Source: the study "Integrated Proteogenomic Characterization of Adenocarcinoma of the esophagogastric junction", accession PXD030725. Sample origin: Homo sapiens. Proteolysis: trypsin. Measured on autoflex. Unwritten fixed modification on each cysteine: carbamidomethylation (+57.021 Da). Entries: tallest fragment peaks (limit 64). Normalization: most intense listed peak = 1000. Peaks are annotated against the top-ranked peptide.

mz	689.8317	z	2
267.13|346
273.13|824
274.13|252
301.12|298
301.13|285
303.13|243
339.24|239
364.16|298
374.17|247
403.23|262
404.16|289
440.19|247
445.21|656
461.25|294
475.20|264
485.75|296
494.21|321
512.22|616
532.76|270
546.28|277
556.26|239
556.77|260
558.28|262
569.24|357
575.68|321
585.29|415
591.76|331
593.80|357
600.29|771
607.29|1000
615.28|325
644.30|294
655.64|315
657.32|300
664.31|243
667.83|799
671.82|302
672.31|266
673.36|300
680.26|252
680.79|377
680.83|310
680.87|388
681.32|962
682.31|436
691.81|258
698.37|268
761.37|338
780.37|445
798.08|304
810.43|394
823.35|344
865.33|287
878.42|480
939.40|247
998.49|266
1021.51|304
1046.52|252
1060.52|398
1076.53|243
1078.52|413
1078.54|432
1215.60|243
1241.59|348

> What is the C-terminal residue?
Phenylalanine, i.e. F.

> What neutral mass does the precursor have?
Using (m/z − 1.00728) × 2, the mass is 1377.649 Da.

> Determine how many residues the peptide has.
13 residues.

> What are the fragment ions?
y2 +TF at 267.13 | y5 +MGG at 512.22 | y6 +G at 569.24 | y7 +I at 682.31 | y10 +NKP at 1021.51 | y11 +G at 1078.54 | y12 +Y at 1241.59 | b2 +HY at 301.13 | b5 +GNK at 600.29 | b7 +PI at 810.43 | b9 +GM at 998.49 | b11²⁺ +GG at 556.77 | b12²⁺ +T at 607.29 | y5-H2O at 494.21 | y7-H2O at 664.31 | y8-H2O at 761.37 | y11-H2O at 1060.52 | a2 at 273.13 | p-H2O²⁺ at 680.83 | p-NH3²⁺ at 681.32 | internal KPI at 339.24

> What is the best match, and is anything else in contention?
HYGNKPIGMGGTF
Est. probability: 0.99

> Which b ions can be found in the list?
b2, b5, b7, b9, b11 and b12.

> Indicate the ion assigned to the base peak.
The peak at m/z 607.29 is b12²⁺: the first 12 residues (HYGNKPIGMGGT), charge 2+.

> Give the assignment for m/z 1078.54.
The peak at m/z 1078.54 comes from y11, that is, the last 11 residues (GNKPIGMGGTF), charge 1+.

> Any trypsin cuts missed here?
Missed sites: 0.